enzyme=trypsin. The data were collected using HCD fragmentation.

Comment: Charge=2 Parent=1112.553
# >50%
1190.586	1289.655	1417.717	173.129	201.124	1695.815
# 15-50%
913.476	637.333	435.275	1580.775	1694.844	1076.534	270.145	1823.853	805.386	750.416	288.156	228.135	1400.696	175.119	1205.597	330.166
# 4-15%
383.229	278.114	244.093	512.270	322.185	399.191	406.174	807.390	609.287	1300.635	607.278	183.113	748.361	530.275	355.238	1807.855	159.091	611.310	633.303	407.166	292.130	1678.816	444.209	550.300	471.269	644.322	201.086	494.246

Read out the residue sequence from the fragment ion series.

From precursor m/z 1112.553 and charge 2+, the neutral mass comes to 2223.091 Da.

From a start of water plus a proton (19.018), the y ions read from the C-terminal end:
y1 175.119: +156.101 = R
y2 322.185: +147.066 = F
y3 435.275: +113.090 = L/I
y4 550.300: +115.025 = D
y5 637.333: +87.033 = S
y6 750.416: +113.083 = L/I
y7 913.476: +163.060 = Y
y8 1076.534: +163.058 = Y
y9 1190.586: +114.052 = N
y10 1289.655: +99.069 = V
y11 1417.717: +128.062 = Q
y12 1580.775: +163.058 = Y
y14 1823.853: +243.078 = a gap consistent with D + Q, or E + N
MH+ - last y ion: 400.25 = a stretch of undetermined residues

b series, N-terminal residue first, counted from a proton (1.007):
b2 201.124: +200.117 = a gap consistent with L/I + S, or T + V
b3 288.156: +87.032 = S
b5 530.275: +242.119 = a gap consistent with E + L/I, or K + N, or N + Q
b6 644.322: +114.047 = N
b7 807.390: +163.068 = Y

b 288.156 plus y 1823.853 differs from the neutral mass plus two protons by 113.10 = L/I
b 530.275 plus y 1823.853 differs from the neutral mass plus two protons by 129.02 = E

Sequence with mass gaps: [200.117 Da]SLENYQVNYYLSDLFR. Read L as L or I.

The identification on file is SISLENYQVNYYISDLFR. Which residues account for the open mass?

200.117 Da is SI, whose residues add up to 200.116.
The peptide's calculated mass is 2223.085 Da.

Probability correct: 99%
Explained peaks: 173.129 is a2, 175.119 is y1, 183.113 is b2-18, 201.124 is b2, 228.135 is internal QV, 244.093 is internal EN, 270.145 is b3-18, 278.114 is internal NY, 288.156 is b3, 292.130 is internal YQ, 322.185 is y2, 330.166 is internal SLE, 383.229 is b4-18, 406.174 is internal NYQ, 435.275 is y3, 444.209 is internal SLEN, 512.270 is b5-18, 530.275 is b5, 550.300 is y4, 637.333 is y5, 644.322 is b6, 750.416 is y6, 807.390 is b7, 913.476 is y7, 1076.534 is y8, 1190.586 is y9, 1289.655 is y10, 1400.696 is y11-17, 1417.717 is y11, 1580.775 is y12, 1694.844 is y13, 1823.853 is y14